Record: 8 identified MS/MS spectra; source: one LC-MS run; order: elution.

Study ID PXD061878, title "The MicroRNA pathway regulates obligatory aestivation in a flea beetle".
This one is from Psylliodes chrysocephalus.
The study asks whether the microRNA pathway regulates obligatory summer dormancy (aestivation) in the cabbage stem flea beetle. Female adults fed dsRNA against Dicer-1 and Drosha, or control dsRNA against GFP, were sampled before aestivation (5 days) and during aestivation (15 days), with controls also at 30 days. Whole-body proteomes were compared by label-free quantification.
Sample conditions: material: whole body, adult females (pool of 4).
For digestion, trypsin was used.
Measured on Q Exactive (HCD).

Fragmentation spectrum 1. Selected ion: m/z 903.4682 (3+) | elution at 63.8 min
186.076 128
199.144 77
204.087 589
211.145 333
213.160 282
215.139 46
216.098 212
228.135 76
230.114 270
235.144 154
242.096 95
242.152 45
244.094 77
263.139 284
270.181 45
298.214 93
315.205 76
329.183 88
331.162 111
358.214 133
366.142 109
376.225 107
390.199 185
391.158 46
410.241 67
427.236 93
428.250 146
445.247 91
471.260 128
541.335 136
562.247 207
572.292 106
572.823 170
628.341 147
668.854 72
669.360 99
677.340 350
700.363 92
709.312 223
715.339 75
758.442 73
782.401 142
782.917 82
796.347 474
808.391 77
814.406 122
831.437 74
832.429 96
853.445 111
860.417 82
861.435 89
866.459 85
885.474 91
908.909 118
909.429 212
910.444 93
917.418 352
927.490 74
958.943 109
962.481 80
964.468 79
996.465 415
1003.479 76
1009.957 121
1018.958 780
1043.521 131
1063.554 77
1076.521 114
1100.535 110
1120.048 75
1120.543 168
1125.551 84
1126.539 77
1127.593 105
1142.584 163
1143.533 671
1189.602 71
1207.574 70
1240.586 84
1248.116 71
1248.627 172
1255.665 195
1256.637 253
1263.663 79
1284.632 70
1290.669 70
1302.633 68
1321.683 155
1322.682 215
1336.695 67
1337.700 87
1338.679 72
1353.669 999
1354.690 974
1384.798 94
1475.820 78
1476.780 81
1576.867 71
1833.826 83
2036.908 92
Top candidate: IVTNINTQKDQVPIFSLSFGDGADK via the M+1 peak [99%]
Explained intensity: 35%; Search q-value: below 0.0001; Observed mass: 2707.383 Da (M+1 peak); Order taken from the database: I1-V2, T3-N4, N6-Q11, P13-I14, G20-D21, G22-K25
Assignments: 390.199 = y_4, 562.247 = y_6, 709.312 = y_7, 796.347 = y_8, 909.429 = y_9, 996.465 = y_10, 1143.533 = y_11, 1353.669 = y_13, 677.340 = y_13^2, 1248.116 = y_23^2, 213.160 = b_2, 428.250 = b_4, 541.335 = b_5, 1255.665 = b_11, 628.341 = b_11^2, 410.241 = b_4-18, 1337.700 = b_12-17, 669.360 = b_12-17^2, 244.094 = internal-DGA, 329.183 = internal-TNI, 358.214 = internal-PIF, 445.247 = internal-PIFS, 471.260 = internal-KDQV, 1248.627 = y_23^2 isotope

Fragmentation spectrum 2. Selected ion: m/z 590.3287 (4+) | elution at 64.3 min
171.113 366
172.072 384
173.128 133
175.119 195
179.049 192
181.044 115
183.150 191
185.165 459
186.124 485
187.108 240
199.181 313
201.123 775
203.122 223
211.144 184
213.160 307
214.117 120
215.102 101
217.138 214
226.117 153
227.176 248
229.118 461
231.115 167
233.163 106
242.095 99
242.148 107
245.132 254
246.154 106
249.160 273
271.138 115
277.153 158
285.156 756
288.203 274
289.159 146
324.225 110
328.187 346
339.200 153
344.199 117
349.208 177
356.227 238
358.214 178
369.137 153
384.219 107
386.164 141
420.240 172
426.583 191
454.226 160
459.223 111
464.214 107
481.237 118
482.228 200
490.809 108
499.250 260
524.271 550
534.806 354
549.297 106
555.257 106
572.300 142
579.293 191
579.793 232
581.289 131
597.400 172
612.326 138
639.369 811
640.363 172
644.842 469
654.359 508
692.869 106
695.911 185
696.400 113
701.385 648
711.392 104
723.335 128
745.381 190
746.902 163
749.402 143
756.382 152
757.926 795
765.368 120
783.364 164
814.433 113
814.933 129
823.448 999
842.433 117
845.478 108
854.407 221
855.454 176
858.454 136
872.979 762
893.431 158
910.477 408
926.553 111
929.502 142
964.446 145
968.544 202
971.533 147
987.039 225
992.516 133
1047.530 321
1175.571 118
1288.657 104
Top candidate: LGNVDIVMLLLQHGAQPHATTK via the M+2 peak [99%]
Explained intensity: 67%; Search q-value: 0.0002; Observed mass: 2357.286 Da (M+2 peak); Order taken from the database: L1-G2, G14-Q16, P17-H18, T20-K22
Assignments: 349.208 = y_3, 420.240 = y_4, 654.359 = y_6, 910.477 = y_9, 1047.530 = y_10, 524.271 = y_10^2, 1175.571 = y_11, 1288.657 = y_12, 644.842 = y_12^2, 701.385 = y_13^2, 757.926 = y_14^2, 823.448 = y_15^2, 549.297 = y_15^3, 872.979 = y_16^2, 987.039 = y_18^2, 171.113 = b_2, 285.156 = b_3, 384.219 = b_4, 499.250 = b_5, 612.326 = b_6, 711.392 = b_7, 842.433 = b_8, 893.431 = y_9-17, 579.293 = y_11-18^2, 579.793 = y_11-17^2, 692.869 = y_13-17^2, 749.402 = y_14-17^2, 814.433 = y_15-18^2, 814.933 = y_15-17^2, 481.237 = b_5-18, 482.228 = b_5-17, 356.227 = a_4, 172.072 = internal-GN, 185.165 = internal-IV-28, 186.124 = internal-NV-28, 187.108 = internal-VD-28, 199.181 = internal-LL-28, 201.123 = internal-DI-28, 203.122 = internal-VM-28, 213.160 = internal-IV, 214.117 = internal-NV, 215.102 = internal-VD, 217.138 = internal-ML-28, 226.117 = internal-QP, 227.176 = internal-LL, 229.118 = internal-DI, 231.115 = internal-VM, 242.148 = internal-LQ, 245.132 = internal-ML, 271.138 = internal-GNV, 328.187 = internal-VDI, 344.199 = internal-IVM, 358.214 = internal-MLL, 386.164 = internal-GNVD, 459.223 = internal-DIVM

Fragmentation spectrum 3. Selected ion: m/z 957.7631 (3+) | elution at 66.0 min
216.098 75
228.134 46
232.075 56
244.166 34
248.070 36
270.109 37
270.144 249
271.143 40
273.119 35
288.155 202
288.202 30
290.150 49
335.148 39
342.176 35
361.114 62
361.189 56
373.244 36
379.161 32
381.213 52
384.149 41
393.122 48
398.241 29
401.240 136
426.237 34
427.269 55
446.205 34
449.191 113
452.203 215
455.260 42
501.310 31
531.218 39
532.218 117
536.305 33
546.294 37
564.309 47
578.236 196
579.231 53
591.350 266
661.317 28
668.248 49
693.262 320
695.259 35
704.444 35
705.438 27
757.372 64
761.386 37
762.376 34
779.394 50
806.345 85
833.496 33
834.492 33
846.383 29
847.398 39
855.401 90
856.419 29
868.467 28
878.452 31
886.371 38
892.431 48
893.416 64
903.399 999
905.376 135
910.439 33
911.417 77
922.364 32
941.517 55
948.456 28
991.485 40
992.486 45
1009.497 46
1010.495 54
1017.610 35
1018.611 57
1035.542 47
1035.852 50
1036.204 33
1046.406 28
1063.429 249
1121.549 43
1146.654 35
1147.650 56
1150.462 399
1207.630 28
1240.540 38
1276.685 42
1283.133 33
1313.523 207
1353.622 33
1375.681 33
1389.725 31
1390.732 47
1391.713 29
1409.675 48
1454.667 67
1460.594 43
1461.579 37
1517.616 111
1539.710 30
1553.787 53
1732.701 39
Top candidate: SSLLYNTMVQSQGFYSC(+57.02)PIDENC(+57.02)R via the M+2 peak [99%]
Explained intensity: 62%; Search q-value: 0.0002; Observed mass: 2870.267 Da (M+2 peak); Order taken from the database: S1-L3, N6-T7, S11-Q12, C23-R24
Assignments: 335.148 = y_2, 449.191 = y_3, 578.236 = y_4, 693.262 = y_5, 806.345 = y_6, 903.399 = y_7, 452.203 = y_7^2, 1063.429 = y_8, 532.218 = y_8^2, 1150.462 = y_9, 1313.523 = y_10, 1460.594 = y_11, 1517.616 = y_12, 1732.701 = y_14, 288.155 = b_3, 401.240 = b_4, 564.309 = b_5, 779.394 = b_7, 910.439 = b_8, 1009.497 = b_9, 1409.675 = b_13, 886.371 = y_7-17, 1046.406 = y_8-17, 922.364 = y_15-17^2, 270.144 = b_3-18, 546.294 = b_5-18, 661.317 = b_6-17, 761.386 = b_7-18, 892.431 = b_8-18, 991.485 = b_9-18, 1539.710 = b_14-17, 373.244 = a_4, 536.305 = a_5, 216.098 = internal-NT, 228.134 = internal-VQ, 248.070 = internal-SC(+57.02), 273.119 = internal-SQG, 379.161 = internal-YNT, 446.205 = internal-NTMV, 992.486 = b_9-18 isotope, 1010.495 = b_9 isotope

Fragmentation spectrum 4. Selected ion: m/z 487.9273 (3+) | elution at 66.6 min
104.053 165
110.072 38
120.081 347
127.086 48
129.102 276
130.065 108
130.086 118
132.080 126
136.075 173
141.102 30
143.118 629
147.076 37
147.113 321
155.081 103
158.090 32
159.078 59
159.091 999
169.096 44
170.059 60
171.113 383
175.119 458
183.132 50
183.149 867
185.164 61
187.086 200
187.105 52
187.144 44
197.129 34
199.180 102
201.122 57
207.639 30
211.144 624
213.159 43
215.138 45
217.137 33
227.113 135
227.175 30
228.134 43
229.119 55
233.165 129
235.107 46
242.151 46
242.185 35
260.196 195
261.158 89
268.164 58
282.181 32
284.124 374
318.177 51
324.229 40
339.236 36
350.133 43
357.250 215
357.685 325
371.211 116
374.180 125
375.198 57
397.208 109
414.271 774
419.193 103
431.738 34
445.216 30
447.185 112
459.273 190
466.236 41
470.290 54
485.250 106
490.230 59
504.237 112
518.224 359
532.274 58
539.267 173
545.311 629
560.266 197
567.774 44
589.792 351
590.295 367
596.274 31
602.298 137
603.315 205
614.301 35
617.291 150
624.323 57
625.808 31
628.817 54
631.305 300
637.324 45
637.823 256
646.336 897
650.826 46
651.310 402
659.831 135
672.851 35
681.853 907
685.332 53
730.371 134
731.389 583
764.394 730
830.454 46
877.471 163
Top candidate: LPADYAVWMGPLK via the M+1 peak [99%]
Explained intensity: 56%; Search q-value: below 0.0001; Observed mass: 1460.760 Da (M+1 peak); Order taken from the database: L1-P2
Assignments: 147.113 = y_1, 260.196 = y_2, 357.250 = y_3, 414.271 = y_4, 207.639 = y_4^2, 545.311 = y_5, 731.389 = y_6, 830.454 = y_7, 590.295 = y_10^2, 625.808 = y_11^2, 211.144 = b_2, 282.181 = b_3, 397.208 = b_4, 560.266 = b_5, 631.305 = b_6, 730.371 = b_7, 129.102 = y_1-18, 130.086 = y_1-17, 242.185 = y_2-18, 339.236 = y_3-18, 357.685 = y_6-17^2, 183.149 = a_2, 532.274 = a_5, 603.315 = a_6, 127.086 = internal-GP-28, 141.102 = internal-PA-28, 143.118 = internal-AV-28, 155.081 = internal-GP, 169.096 = internal-PA, 171.113 = internal-AV, 235.107 = internal-YA, 268.164 = internal-GPL, 284.124 = internal-PAD, 350.133 = internal-ADY, 447.185 = internal-PADY, 518.224 = internal-PADYA, 617.291 = internal-PADYAV, 104.053 = immonium M, 136.075 = immonium Y, 159.091 = immonium W

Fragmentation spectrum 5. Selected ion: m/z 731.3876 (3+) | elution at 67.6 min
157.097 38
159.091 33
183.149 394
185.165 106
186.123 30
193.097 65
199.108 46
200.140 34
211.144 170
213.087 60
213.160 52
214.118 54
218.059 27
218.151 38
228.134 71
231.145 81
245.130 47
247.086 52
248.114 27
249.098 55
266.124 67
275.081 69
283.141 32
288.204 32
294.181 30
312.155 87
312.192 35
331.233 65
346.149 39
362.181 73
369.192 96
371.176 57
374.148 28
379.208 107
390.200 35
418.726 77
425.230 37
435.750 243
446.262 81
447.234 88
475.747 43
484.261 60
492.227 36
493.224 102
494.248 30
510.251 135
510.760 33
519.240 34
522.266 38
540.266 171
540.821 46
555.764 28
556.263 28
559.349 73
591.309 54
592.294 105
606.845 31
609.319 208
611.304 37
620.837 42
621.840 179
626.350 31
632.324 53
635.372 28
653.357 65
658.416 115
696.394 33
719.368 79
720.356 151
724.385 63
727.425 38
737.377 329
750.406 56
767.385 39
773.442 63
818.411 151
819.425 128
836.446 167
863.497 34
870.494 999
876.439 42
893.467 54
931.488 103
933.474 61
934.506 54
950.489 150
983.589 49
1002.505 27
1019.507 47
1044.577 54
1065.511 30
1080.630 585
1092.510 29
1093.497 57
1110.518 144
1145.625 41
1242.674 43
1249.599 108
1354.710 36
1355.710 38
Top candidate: QHLMVQVGGC(+57.02)PLPDVLDLAK via the M+2 peak [99%]
Explained intensity: 75%; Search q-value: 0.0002; Observed mass: 2191.141 Da (M+2 peak); Order taken from the database: Q1-H2, A19-K20
Assignments: 218.151 = y_2, 331.233 = y_3, 446.262 = y_4, 559.349 = y_5, 658.416 = y_6, 773.442 = y_7, 870.494 = y_8, 435.750 = y_8^2, 983.589 = y_9, 1080.630 = y_10, 540.821 = y_10^2, 620.837 = y_11^2, 1354.710 = y_13, 266.124 = b_2, 379.208 = b_3, 510.251 = b_4, 609.319 = b_5, 737.377 = b_6, 369.192 = b_6^2, 836.446 = b_7, 418.726 = b_7^2, 893.467 = b_8, 447.234 = b_8^2, 950.489 = b_9, 475.747 = b_9^2, 1110.518 = b_10, 555.764 = b_10^2, 200.140 = y_2-18, 248.114 = b_2-18, 249.098 = b_2-17, 362.181 = b_3-17, 493.224 = b_4-17, 591.309 = b_5-18, 592.294 = b_5-17, 719.368 = b_6-18, 720.356 = b_6-17, 819.425 = b_7-17, 876.439 = b_8-17, 1092.510 = b_10-18, 1093.497 = b_10-17, 157.097 = internal-VG, 183.149 = internal-PL-28, 185.165 = internal-VL-28, 211.144 = internal-PL, 213.087 = internal-PD, 213.160 = internal-VL, 214.118 = internal-VGG, 218.059 = internal-GC(+57.02), 228.134 = internal-VQ, 275.081 = internal-GGC(+57.02), 312.155 = internal-PDV, 371.176 = internal-C(+57.02)PL, 374.148 = internal-VGGC(+57.02), 540.266 = internal-PDVLD, 556.263 = b_10^2 isotope, 1355.710 = y_13 isotope

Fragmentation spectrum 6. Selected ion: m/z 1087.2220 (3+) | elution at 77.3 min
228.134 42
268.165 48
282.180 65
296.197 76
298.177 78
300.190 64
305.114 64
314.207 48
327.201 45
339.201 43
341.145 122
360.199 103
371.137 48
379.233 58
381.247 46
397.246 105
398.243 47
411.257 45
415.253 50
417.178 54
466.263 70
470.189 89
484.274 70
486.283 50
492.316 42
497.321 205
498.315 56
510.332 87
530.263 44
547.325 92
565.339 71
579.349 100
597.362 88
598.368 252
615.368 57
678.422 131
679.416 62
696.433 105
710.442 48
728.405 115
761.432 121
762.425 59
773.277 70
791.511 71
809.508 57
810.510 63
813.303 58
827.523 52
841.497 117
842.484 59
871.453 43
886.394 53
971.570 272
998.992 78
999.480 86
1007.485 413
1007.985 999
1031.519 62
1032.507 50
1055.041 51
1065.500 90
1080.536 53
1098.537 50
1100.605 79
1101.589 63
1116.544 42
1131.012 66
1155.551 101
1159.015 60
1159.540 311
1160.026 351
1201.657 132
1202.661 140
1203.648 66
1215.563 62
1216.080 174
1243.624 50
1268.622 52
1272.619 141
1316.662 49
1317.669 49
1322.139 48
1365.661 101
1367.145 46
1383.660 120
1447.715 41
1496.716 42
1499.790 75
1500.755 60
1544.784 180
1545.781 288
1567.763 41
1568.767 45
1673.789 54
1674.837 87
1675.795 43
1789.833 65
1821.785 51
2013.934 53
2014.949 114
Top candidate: VLTTLSVLIGMDPGADEPMDTEPIYTPRPK via the M+3 peak [99%]
Explained intensity: 51%; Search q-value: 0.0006; Observed mass: 3258.644 Da (M+3 peak); Order taken from the database: V1-T3, L5-S6, V7-L8, G10-D12, P13-D16, P23-I24, P27-K30
Assignments: 497.321 = y_4, 598.368 = y_5, 761.432 = y_6, 971.570 = y_8, 486.283 = y_8^2, 1100.605 = y_9, 1201.657 = y_10, 1316.662 = y_11, 1447.715 = y_12, 1544.784 = y_13, 1673.789 = y_14, 2013.934 = y_18, 1007.485 = y_18^2, 1159.015 = y_21^2, 1215.563 = y_22^2, 314.207 = b_3, 415.253 = b_4, 615.368 = b_6, 827.523 = b_8, 296.197 = b_3-18, 397.246 = b_4-18, 510.332 = b_5-18, 597.362 = b_6-18, 696.433 = b_7-18, 809.508 = b_8-18, 1080.536 = parent-17^3, 282.180 = internal-LSV-18, 300.190 = internal-LSV, 341.145 = internal-DPGA, 417.178 = internal-IGMD, 470.189 = internal-PGADE, 728.405 = internal-PIYTPR, 810.510 = b_8-18 isotope, 1007.985 = y_18^2 isotope, 1202.661 = y_10 isotope, 1317.669 = y_11 isotope, 1545.781 = y_13 isotope, 2014.949 = y_18 isotope

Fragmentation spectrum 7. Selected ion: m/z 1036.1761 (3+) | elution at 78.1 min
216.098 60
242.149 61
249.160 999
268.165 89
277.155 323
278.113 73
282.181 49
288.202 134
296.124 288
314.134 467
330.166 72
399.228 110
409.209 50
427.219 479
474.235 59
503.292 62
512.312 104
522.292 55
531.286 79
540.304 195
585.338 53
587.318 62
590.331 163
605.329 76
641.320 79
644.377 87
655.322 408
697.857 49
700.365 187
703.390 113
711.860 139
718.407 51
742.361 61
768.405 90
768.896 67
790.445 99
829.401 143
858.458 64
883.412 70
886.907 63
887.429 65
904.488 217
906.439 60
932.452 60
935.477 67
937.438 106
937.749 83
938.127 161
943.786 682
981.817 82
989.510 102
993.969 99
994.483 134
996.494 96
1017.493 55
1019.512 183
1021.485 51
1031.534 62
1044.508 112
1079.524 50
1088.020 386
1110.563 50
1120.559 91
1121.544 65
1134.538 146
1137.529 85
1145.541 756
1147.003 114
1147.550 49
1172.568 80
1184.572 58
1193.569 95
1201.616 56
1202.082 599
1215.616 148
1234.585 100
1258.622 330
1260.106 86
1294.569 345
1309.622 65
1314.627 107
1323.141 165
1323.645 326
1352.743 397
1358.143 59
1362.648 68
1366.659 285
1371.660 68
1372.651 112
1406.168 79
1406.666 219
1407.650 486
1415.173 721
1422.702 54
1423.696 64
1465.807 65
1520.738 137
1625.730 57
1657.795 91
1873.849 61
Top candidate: YLPSELLDSTLTDHILC(+57.02)DDNSLSNTLR via the M+1 peak [99%]
Explained intensity: 66%; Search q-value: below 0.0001; Observed mass: 3105.506 Da (M+1 peak); Order taken from the database: Y1-L2, S21-L22, N24-T25, L26-R27
Assignments: 288.202 = y_2, 503.292 = y_4, 590.331 = y_5, 790.445 = y_7, 904.488 = y_8, 1019.512 = y_9, 1134.538 = y_10, 1294.569 = y_11, 1407.650 = y_12, 1520.738 = y_13, 1657.795 = y_14, 829.401 = y_14^2, 886.907 = y_15^2, 1873.849 = y_16, 937.438 = y_16^2, 993.969 = y_17^2, 1044.508 = y_18^2, 1088.020 = y_19^2, 1145.541 = y_20^2, 1202.082 = y_21^2, 1258.622 = y_22^2, 1323.141 = y_23^2, 1366.659 = y_24^2, 1415.173 = y_25^2, 943.786 = y_25^3, 277.155 = b_2, 1079.524 = y_19-17^2, 1193.569 = y_21-17^2, 1314.627 = y_23-17^2, 1358.143 = y_24-17^2, 1406.168 = y_25-18^2, 1406.666 = y_25-17^2, 249.160 = a_2, 216.098 = internal-NT, 296.124 = internal-PSE-18, 314.134 = internal-PSE, 330.166 = internal-SEL, 427.219 = internal-LPSE, 540.304 = internal-PSELL, 1323.645 = y_23^2 isotope

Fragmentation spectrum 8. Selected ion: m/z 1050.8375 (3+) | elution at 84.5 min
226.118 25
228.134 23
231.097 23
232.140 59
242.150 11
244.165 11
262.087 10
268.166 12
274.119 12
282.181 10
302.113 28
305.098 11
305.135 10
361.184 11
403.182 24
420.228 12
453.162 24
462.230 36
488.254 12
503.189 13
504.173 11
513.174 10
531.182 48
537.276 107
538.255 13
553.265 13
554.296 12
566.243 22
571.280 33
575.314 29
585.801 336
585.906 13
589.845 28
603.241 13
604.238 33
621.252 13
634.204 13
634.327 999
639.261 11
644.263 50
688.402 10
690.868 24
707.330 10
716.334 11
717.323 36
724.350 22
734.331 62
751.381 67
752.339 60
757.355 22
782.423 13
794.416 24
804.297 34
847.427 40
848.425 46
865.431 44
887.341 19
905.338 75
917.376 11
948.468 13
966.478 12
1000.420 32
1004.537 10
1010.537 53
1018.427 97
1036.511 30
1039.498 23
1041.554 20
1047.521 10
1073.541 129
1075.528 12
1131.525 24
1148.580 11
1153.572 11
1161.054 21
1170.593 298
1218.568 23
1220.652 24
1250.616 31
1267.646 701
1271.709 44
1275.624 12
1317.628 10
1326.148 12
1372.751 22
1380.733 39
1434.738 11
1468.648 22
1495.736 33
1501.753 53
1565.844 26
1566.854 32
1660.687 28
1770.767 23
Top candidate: LSSDYSVITC(+57.02)LGGDWDLPPPQC(+57.02)LLTEGR via the M+1 peak [99%]
Explained intensity: 70%; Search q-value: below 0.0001; Observed mass: 3149.491 Da (M+1 peak); Order taken from the database: L1-D4, S6-V7, C10-D14, W15-D16, P20-Q21, G27-R28
Assignments: 232.140 = y_2, 361.184 = y_3, 462.230 = y_4, 575.314 = y_5, 688.402 = y_6, 848.425 = y_7, 1073.541 = y_9, 537.276 = y_9^2, 1170.593 = y_10, 585.801 = y_10^2, 1267.646 = y_11, 634.327 = y_11^2, 1380.733 = y_12, 690.868 = y_12^2, 403.182 = b_4, 566.243 = b_5, 752.339 = b_7, 865.431 = b_8, 966.478 = b_9, 1468.648 = b_14, 1153.572 = y_10-17, 1250.616 = y_11-17, 734.331 = b_7-18, 847.427 = b_8-18, 948.468 = b_9-18, 724.350 = a_7, 226.118 = internal-PQ, 228.134 = internal-LGG, 231.097 = internal-TE, 262.087 = internal-TC(+57.02), 274.119 = internal-C(+57.02)L, 302.113 = internal-DW, 453.162 = internal-SSDY, 488.254 = internal-ITC(+57.02)L